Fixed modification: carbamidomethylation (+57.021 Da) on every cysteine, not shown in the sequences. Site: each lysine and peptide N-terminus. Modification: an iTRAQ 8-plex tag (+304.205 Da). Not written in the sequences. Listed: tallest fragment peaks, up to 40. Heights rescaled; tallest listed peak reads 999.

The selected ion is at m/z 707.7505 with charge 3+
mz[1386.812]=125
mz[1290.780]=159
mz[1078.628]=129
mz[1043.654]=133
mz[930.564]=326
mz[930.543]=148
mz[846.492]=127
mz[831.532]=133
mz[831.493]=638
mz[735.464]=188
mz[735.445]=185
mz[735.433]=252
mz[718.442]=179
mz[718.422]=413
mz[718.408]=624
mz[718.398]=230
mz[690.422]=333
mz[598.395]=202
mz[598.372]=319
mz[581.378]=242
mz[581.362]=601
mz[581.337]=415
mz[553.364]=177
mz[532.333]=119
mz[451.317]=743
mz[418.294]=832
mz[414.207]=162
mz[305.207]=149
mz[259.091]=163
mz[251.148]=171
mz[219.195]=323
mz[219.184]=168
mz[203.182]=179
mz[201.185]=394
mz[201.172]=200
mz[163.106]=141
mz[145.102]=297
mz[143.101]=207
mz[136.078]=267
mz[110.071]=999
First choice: LYHLVITLEHFK (confidence 99%)
Modifications: only the fixed ones
Formula: C88[13C]14H161N23[15N]2O23
Calculated mass: 2120.2608 Da
Error: -14.6 ppm
Matched intensity: 56%
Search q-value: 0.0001
Matched peaks:
110.07: imm. H
136.08: imm. Y
251.15: int. HL
418.29: b1
451.32: y1
553.36: a2
581.36: b2
598.40: y2
690.42: a3
718.42: b3
735.45: y3
831.49: b4
846.49: y4-H2O
930.56: b5
1043.65: b6
1078.63: y6
1290.78: y8
1386.81: b9

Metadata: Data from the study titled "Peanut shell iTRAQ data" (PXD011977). Sample source (organism): Arachis hypogaea. Protease for the digest: trypsin. Data acquired on TripleTOF 5600.